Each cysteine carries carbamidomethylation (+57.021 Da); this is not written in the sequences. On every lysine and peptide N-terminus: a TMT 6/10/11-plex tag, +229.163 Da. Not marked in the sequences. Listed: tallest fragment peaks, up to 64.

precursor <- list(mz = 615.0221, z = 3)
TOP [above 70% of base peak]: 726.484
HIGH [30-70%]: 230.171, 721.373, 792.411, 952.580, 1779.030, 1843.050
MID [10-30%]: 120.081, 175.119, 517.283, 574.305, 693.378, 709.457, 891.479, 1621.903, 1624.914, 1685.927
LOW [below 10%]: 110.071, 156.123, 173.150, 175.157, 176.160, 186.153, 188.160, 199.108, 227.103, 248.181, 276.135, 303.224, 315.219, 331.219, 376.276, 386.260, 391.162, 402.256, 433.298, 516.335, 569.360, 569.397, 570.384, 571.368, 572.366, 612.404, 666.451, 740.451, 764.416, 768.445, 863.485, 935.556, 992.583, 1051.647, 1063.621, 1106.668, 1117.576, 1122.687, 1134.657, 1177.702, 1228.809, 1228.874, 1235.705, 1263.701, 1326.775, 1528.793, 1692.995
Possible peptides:
#1 TADGFAVPEPPKR (99%)
Theoretical neutral mass: 1842.0405 Da
Matched intensity: 69%
Bonds covered: 10 of 12
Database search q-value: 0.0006
Protein match: ATP-dependent RNA helicase DDX42 (DDX42, Q86XP3)
Protein positions: 919-931
Taxon: Homo sapiens
Precursor neutral mass: 1842.044 Da
Stretches of unproven order: P8-E9, P11-K12
Marked peaks:
immonium F: 120.08
y1: 175.12
int(PE-CO): 199.11
int(PE): 227.10
whole tag: 230.17
int(GFA): 276.14
a1: 303.22
y3++: 315.22
b1: 331.22
int(ADGF): 391.16
b2: 402.26
b3: 517.28
b4: 574.31
y3-NH3: 612.40
a5: 693.38
y4-NH3: 709.46
b5: 721.37
y4: 726.48
a6: 764.42
b6: 792.41
a7: 863.49
b7: 891.48
y6-NH3: 935.56
y6: 952.58
y7: 1051.65
b9: 1117.58
y8: 1122.69
y10: 1326.78
prec: 1843.05

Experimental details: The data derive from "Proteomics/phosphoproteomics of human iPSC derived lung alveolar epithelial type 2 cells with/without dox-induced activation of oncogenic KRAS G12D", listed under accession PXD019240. Organism of origin: Homo sapiens. The sample: strain: iPSC line with NKX2-1 GFP and SFTPC tdTomato reporters; material: iPSC-derived alveolar epithelial type 2 cells; genotype: doxycycline-inducible KRAS G12D in AAVS1; extract: whole proteome; tmt mix: doxycycline vs vehicle. Protease used: trypsin. The instrument used was Q Exactive HF-X. Fragments with a clear isotope pattern were recalculated as singly charged ions.